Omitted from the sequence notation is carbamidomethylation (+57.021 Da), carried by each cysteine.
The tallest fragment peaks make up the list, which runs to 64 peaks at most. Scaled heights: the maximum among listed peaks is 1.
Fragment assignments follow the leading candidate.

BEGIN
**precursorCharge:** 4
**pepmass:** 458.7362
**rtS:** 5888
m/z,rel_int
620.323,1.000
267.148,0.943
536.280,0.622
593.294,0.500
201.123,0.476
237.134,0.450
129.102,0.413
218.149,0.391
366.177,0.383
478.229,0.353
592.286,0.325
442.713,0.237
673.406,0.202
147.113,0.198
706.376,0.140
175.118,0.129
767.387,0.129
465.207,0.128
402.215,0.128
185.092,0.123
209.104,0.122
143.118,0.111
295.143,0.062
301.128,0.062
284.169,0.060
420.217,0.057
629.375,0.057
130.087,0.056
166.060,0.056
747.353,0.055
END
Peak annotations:
147.11,y1
284.17,y2
747.35,y5
442.71,y6 2+
478.23,y7 2+
592.29,y9 2+
237.13,b2
366.18,b3
536.28,b5
129.10,y1-H2O
130.09,y1-NH3
267.15,y2-NH3
209.10,AH internal
301.13,HY internal
Leading candidate: VHEIGLDIAHYHYHK
P(correct): 99%
Mods: none; Precursor mass error: -0.5 ppm; Bond coverage: 9 of 14; Protein match: Exopolyphosphatase (ppx, Q88CG5); Location: 368-382

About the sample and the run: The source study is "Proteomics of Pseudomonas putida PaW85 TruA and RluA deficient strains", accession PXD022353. Sampled organism(s): Pseudomonas putida KT2440. The proteins were cleaved with trypsin. Recorded on LTQ Orbitrap XL.